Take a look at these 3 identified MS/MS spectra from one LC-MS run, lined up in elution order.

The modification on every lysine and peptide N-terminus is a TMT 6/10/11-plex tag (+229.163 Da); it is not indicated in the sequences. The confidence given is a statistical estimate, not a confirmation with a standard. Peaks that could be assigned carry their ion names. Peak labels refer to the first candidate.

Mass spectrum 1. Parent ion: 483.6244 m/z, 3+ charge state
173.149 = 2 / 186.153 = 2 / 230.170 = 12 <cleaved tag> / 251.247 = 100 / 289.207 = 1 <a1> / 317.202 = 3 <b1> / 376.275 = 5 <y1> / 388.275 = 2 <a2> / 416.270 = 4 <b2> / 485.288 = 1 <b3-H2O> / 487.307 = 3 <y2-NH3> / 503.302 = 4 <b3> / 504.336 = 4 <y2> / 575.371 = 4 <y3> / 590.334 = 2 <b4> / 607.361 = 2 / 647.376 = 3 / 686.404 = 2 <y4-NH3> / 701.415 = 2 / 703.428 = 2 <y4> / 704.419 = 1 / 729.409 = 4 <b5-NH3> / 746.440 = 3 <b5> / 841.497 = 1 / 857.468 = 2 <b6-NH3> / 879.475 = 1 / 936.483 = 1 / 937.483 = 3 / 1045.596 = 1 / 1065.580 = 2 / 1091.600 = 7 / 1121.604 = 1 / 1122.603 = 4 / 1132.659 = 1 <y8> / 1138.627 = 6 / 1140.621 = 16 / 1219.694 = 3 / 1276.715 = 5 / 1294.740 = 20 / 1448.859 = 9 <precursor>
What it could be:
* SVSSRQAQK	0.99
Elemental formula: C55[13C]8H111N17[15N]2O19

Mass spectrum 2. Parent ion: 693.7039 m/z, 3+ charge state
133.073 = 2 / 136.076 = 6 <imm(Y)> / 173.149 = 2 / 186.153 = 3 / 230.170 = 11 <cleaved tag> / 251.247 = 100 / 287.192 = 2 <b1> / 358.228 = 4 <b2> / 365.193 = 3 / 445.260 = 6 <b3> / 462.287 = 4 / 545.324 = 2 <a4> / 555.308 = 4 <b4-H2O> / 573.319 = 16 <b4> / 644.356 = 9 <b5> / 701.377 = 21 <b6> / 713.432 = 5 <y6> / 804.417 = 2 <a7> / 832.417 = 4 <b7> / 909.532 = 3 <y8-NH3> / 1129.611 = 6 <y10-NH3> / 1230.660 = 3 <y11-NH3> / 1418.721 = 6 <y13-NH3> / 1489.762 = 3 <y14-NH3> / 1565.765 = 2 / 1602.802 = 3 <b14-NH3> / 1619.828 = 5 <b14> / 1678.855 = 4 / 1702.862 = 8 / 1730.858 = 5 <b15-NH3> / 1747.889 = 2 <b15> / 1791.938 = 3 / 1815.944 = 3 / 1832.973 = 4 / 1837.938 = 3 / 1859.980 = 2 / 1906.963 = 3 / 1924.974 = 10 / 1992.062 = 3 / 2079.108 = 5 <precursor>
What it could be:
* GASQAGMTGYGRPRQIIS	0.99
Elemental formula: C85[13C]4H148N27[15N]O27S

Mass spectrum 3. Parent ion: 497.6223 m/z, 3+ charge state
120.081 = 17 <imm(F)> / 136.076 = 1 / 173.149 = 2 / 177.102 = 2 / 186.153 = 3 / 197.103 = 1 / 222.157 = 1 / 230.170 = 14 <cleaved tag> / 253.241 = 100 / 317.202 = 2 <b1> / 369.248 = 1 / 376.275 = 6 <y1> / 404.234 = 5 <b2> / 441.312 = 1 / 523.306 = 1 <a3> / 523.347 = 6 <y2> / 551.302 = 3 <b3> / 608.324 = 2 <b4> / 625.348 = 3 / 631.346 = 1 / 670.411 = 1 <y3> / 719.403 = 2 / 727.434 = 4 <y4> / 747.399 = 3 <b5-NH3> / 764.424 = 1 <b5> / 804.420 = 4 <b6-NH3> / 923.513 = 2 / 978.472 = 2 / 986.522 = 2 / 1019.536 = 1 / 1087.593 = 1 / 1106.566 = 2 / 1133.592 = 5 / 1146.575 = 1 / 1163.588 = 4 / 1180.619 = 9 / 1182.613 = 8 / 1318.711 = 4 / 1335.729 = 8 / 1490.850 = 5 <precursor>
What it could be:
* SSFGRGFFK	0.99
Elemental formula: C65[13C]8H109N15[15N]2O16

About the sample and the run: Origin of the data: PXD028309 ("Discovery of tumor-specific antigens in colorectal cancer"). Sampled organism(s): Homo sapiens. CHAPS lysis, W6/32 anti-HLA class I immunoprecipitation of MHC I peptides, TMT labeling (TMT6plex cell lines, TMT10plex tissues), C18 desalting; nanoLC C18 106-min gradient, Orbitrap Exploris 480 positive mode DDA top20. Conditions of this sample: material: colon tissue (tumor and matched normal adjacent tissue); clinical group: colorectal cancer patient; extract: MHC class I immunoprecipitation (W6/32); tmt channels: normal adjacent tissue (126) and tumor (127N). Protease for the digest: trypsin. Data were collected on Orbitrap Exploris 480.